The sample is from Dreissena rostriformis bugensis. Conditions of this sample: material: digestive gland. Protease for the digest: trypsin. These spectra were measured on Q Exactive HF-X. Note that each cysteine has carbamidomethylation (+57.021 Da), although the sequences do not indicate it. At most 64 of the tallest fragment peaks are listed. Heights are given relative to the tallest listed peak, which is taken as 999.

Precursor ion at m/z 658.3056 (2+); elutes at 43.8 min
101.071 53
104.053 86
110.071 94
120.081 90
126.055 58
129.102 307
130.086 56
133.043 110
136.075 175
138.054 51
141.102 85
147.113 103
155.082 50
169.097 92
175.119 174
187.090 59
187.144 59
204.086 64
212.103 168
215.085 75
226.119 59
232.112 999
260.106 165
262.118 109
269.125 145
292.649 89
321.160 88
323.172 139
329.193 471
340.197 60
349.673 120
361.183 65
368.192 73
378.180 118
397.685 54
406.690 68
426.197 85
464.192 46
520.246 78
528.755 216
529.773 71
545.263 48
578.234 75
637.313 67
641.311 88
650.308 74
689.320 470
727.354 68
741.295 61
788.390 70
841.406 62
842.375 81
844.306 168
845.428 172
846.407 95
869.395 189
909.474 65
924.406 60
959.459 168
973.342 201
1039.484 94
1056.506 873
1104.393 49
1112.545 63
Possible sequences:
1) CVPNGVGSTDGPR | very strong
Modifications: only the fixed ones
Formula: C52H86N18O20S
Precursor mass error: -1.5 ppm
Share of listed intensity explained: 50%
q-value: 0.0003
Fragment annotation: 175.119 y1+ | 329.193 y3+ | 545.263 y5+ | 689.320 y7+ | 788.390 y8+ | 959.459 y10+ | 1056.506 y11+ | 528.755 y11++ | 260.106 b2+ | 1039.484 y11-NH3+ | 520.246 y11-NH3++ | 133.043 a1+ | 232.112 a2+ | 155.082 int GP | 212.103 int PN | 269.125 int PNG | 368.192 int VPNG